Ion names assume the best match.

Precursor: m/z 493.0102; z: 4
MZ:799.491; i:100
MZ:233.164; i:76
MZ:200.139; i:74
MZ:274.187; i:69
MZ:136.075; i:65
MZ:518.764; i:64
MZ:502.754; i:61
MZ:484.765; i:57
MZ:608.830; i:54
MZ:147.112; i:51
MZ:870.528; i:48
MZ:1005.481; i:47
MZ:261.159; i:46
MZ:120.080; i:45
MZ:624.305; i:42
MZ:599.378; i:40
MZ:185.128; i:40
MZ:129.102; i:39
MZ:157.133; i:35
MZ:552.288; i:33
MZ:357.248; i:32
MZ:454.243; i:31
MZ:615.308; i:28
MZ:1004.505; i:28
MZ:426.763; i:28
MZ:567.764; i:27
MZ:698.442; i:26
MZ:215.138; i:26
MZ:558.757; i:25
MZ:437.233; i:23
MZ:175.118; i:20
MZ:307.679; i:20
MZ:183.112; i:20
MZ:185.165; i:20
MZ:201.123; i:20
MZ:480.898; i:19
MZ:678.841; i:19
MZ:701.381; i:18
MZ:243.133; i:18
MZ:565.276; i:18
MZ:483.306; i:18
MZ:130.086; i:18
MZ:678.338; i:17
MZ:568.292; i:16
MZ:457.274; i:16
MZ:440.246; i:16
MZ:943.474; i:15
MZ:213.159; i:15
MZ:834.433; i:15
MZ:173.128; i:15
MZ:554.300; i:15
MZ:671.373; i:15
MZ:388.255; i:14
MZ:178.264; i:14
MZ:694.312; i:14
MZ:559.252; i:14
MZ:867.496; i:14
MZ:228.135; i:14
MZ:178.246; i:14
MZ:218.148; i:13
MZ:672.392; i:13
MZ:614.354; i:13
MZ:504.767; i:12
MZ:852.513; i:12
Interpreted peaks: {"147.112": "y1+ +K", "218.148": "y2+ +A", "388.255": "y4+ +VA", "614.354": "y6+ +PE", "307.679": "y6++", "671.373": "y7+ +G", "834.433": "y8+ +Y", "454.243": "b8++", "518.764": "b9++ +E", "568.292": "b10++ +V", "678.338": "b12++ +YG", "129.102": "y1-H2O+", "130.086": "y1-NH3+", "200.139": "y2-H2O+", "201.123": "y2-NH3+", "552.288": "b5-H2O+", "136.075": "imm. Y", "678.841": "b12++ 13C"}
Matches:
* YGIVHSLHEVYGPEVAAK - 90%
PTMs: none; Elemental formula: C91H137N23O26; Calculated monoisotopic mass: 1968.0105 Da; Error: +0.6 ppm; Matched intensity: 28%; Bond coverage: 8 of 17; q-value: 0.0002; Observed mass: 1968.012 Da; Order not shown by the fragments: Y1-H8, P13-E14, V15-A16

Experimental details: Recorded for this sample: organism: Saccharomyces cerevisiae. Enzyme used for proteolysis: trypsin. Fragmentation by HCD.